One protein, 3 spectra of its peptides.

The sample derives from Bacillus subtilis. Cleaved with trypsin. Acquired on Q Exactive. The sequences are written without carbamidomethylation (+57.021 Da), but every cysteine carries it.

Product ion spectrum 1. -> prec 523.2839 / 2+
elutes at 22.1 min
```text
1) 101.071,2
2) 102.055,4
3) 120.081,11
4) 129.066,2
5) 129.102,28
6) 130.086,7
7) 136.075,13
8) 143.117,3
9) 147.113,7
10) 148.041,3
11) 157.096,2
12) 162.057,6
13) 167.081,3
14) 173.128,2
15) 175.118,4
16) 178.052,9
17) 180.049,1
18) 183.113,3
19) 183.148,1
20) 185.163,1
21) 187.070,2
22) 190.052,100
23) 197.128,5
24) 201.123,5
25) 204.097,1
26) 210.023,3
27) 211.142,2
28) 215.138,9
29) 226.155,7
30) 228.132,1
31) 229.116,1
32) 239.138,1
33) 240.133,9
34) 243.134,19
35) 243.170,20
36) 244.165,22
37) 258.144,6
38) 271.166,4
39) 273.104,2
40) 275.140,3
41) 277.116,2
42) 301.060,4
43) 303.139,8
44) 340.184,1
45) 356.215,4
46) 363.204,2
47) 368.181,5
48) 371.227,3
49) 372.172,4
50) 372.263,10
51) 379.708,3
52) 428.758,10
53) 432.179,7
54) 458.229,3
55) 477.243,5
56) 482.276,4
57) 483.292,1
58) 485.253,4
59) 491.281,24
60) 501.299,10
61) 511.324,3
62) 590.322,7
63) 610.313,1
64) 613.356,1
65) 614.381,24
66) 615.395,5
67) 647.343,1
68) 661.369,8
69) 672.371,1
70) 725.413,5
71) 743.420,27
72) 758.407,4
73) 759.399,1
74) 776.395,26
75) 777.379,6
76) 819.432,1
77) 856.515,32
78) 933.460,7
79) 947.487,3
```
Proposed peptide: (ac)-M(ox)IEIEKPK
How sure: 99%
Fragment annotation: 102.055 [E immonium]; 129.102 [y1-H2O+]; 130.086 [y1-NH3+]; 147.113 [y1+]; 162.057 [a1+]; 190.052 [b1+]; 215.138 [int(IE-CO)]; 226.155 [y2-H2O+]; 239.138 [b2-CH4SO+]; 240.133 [int(EK-H2O)]; 243.134 [int(IE)]; 244.165 [y2+]; 258.144 [int(EK)]; 275.140 [a2+]; 303.139 [b2+]; 356.215 [int(IEI)]; 368.181 [b3-CH4SO+]; 371.227 [int(IEK)]; 372.263 [y3+]; 428.758 [y7++]; 432.179 [b3+]; 483.292 [y4-H2O+]; 491.281 [p-CH4SO++]; 501.299 [y4+]; 614.381 [y5+]; 725.413 [y6-H2O+]; 743.420 [y6+]; 856.515 [y7+]

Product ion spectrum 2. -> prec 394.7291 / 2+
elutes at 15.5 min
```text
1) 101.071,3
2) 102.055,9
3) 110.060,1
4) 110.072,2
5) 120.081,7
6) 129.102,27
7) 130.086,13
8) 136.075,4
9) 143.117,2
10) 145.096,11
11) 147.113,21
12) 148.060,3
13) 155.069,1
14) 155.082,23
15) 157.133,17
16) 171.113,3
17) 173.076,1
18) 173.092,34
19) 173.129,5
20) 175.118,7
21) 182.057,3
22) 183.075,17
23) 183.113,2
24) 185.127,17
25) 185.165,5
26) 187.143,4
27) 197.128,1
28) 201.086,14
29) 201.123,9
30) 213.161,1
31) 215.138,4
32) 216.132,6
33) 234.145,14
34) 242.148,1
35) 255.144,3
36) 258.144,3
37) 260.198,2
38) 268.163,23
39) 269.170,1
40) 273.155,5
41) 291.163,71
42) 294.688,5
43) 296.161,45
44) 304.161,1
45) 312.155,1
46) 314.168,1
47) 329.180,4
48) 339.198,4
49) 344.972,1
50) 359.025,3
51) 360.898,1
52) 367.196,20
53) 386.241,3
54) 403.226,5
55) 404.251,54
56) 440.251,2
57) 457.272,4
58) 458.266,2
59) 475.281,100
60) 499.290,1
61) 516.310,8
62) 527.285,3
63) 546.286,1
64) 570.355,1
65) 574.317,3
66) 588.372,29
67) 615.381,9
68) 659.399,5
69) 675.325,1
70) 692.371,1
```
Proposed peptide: EAIALGSK
How sure: 99%
Fragment annotation: 102.055 [a1+]; 129.102 [y1-H2O+]; 130.086 [y1-NH3+]; 143.117 [int(LG-CO)]; 147.113 [y1+]; 157.133 [int(AI-CO)]; 171.113 [int(LG)]; 173.092 [a2+]; 183.075 [b2-H2O+]; 185.127 [int(AI)]; 201.086 [b2+]; 216.132 [y2-H2O+]; 234.145 [y2+]; 242.148 [int(ALG)]; 258.144 [int(LGS)]; 273.155 [y3-H2O+]; 291.163 [y3+]; 294.688 [y6++]; 296.161 [b3-H2O+]; 314.168 [b3+]; 329.180 [int(ALGS)]; 367.196 [b4-H2O+]; 386.241 [y4-H2O+]; 404.251 [y4+]; 457.272 [y5-H2O+]; 458.266 [y5-NH3+]; 475.281 [y5+]; 570.355 [y6-H2O+]; 588.372 [y6+]; 659.399 [y7+]

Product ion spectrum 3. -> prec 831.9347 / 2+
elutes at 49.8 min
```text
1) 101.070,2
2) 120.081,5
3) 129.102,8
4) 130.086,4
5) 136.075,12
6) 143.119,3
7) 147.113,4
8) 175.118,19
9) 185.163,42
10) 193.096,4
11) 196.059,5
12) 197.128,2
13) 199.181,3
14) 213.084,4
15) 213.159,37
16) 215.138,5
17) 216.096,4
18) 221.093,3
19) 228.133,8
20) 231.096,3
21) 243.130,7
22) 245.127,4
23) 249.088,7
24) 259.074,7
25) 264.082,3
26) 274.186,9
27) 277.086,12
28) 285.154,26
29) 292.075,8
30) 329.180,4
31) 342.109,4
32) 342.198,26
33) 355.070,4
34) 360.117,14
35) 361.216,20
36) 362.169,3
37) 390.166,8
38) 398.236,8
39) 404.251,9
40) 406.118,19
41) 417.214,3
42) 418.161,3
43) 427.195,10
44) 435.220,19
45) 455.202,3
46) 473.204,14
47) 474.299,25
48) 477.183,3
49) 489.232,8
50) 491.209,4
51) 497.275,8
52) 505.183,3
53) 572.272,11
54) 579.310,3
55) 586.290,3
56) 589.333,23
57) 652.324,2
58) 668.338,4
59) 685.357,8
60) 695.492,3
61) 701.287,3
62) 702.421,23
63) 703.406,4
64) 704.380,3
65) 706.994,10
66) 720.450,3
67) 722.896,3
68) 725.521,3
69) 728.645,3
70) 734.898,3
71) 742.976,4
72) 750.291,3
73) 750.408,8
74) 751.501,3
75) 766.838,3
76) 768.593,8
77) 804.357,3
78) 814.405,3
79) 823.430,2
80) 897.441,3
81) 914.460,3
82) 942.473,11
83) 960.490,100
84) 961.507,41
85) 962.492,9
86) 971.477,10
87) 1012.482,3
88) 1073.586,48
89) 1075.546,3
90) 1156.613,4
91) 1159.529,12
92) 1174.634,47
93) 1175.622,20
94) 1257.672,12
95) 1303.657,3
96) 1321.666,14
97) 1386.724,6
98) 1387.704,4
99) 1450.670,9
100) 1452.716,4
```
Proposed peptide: VLEM(ox)TIEELDLSVR
How sure: 99%
Fragment annotation: 175.118 [y1+]; 185.163 [a2+]; 197.128 [int(TI-H2O)]; 213.159 [b2+]; 215.138 [int(TI)]; 221.093 [int(M(ox)T-CO)]; 249.088 [int(M(ox)T)]; 259.074 [int(EM(ox)-H2O)]; 274.186 [y2+]; 277.086 [int(EM(ox))]; 342.198 [b3+]; 361.216 [y3+]; 390.166 [int(LEM(ox))]; 474.299 [y4+]; 489.232 [b4+]; 572.272 [b5-H2O+]; 579.310 [y10-NH3++]; 589.333 [y5+]; 652.324 [y11-H2O++]; 685.357 [b6-H2O+]; 702.421 [y6+]; 814.405 [b7-H2O+]; 823.430 [p-NH3++]; 942.473 [y8-H2O+]; 960.490 [y8+]; 1073.586 [y9+]; 1156.613 [y10-H2O+]; 1174.634 [y10+]; 1303.657 [y11-H2O+]; 1321.666 [y11+]

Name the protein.
DNA-directed RNA polymerase subunit alpha (rpoA, P20429).

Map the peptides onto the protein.
MIEIEKPK (1-8), EAIALGSK (208-215), VLEMTIEELDLSVR (248-261).

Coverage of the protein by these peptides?
30 of 314 amino acid residues (10%).